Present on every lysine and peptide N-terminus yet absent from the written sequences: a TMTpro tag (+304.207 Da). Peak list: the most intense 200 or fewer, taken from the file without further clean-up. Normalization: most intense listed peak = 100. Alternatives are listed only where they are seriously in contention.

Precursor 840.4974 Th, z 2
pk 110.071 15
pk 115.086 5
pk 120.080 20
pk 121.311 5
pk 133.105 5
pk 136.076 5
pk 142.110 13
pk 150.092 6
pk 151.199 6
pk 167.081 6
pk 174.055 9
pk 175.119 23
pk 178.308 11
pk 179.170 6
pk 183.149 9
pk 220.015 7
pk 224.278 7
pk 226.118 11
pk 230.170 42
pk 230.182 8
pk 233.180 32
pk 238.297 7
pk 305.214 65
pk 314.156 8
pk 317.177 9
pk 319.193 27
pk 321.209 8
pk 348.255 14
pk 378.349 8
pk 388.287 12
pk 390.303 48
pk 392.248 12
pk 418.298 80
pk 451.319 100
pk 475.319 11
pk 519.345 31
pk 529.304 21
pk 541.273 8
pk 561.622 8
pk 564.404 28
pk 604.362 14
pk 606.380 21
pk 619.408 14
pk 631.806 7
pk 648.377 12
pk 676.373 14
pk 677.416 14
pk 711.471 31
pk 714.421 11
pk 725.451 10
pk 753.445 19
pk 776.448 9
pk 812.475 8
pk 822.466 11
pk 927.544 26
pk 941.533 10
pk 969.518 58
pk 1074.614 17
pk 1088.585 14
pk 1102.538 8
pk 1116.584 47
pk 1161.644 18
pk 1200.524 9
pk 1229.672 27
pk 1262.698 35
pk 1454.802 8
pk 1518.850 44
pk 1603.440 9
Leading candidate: ITSFSEFIK, probability 99%
PTMs: only the fixed ones; Formula: C67[13C]14H128N12[15N]4O21; Error: +0.7 ppm; Share of listed intensity explained: 55%; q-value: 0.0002; From protein: Interferon-induced very large GTPase 1 (Gvin1, Q80SU7); Protein's organism: Mus musculus; Neutral mass: 1678.980 Da
Peak identities: 120.08 = imm. F; 305.21 = whole tag; 390.30 = a1; 418.30 = b1; 451.32 = y1; 519.35 = b2; 564.40 = y2; 606.38 = b3; 711.47 = y3; 725.45 = a4; 753.45 = b4; 822.47 = b5-H2O; 927.54 = y5; 969.52 = b6; 1074.61 = y6; 1088.59 = a7; 1116.58 = b7; 1161.64 = y7; 1229.67 = b8; 1262.70 = y8

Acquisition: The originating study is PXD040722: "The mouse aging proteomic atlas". The sample originates from Mus musculus. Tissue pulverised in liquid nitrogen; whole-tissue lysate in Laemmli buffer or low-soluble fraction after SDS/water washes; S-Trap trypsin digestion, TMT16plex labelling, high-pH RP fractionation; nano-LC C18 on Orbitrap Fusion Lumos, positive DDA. Recorded for this sample: strain: C57BL/6J; genotype: wild type; mixed in run: ages 6, 15, 24 and 30 months. Proteolysis: trypsin. These spectra were measured on Orbitrap Fusion Lumos.